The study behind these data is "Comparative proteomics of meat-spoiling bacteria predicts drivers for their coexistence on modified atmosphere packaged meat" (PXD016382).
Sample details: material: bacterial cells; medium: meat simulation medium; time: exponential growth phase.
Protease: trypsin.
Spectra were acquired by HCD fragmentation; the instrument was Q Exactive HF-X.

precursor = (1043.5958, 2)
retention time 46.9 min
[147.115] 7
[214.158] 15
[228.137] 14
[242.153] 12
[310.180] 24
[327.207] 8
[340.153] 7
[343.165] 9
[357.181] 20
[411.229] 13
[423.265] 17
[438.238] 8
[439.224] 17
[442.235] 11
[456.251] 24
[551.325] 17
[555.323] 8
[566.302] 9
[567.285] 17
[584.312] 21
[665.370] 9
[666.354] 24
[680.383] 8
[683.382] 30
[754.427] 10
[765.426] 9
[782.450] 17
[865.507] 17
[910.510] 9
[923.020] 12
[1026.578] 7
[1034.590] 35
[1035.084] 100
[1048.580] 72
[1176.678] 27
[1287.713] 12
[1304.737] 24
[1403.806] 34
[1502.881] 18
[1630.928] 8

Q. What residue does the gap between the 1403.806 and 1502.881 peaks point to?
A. Taking the difference yields 99.075, in agreement with valine (V), residue mass 99.068.

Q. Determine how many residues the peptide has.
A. 18 residues long.

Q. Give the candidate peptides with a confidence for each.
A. QIDVQVVQKPETAVQLYK (99%)

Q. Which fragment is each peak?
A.
y1 147.12
a2 214.16
internal VQ 228.14
b2 242.15
y2 310.18
internal VQV 327.21
b3-NH3 340.15
internal DVQ 343.17
b3 357.18
y3 423.27
b4-H2O 438.24
b4-NH3 439.22
internal DVQV 442.24
b4 456.25
y4 551.33
b5-H2O 566.30
b5-NH3 567.29
b5 584.31
b6-H2O 665.37
b6-NH3 666.35
b6 683.38
b7-NH3 765.43
b7 782.45
y15²⁺ 865.51
b8 910.51
y16²⁺ 923.02
parent-H2O²⁺ 1034.59
parent-NH3²⁺ 1035.08
y9 1048.58
y10 1176.68
y11-NH3 1287.71
y11 1304.74
y12 1403.81
y13 1502.88
y14 1630.93

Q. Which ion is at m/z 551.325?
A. Peak m/z 551.325 -> y4: the last 4 residues (QLYK), charge 1+.

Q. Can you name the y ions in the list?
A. y1, y2, y3, y4, y9, y10, y11, y12, y13, y14, y15 and y16.

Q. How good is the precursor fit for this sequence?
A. That is an error of +14.4 ppm, since the calculated m/z is 1043.5808.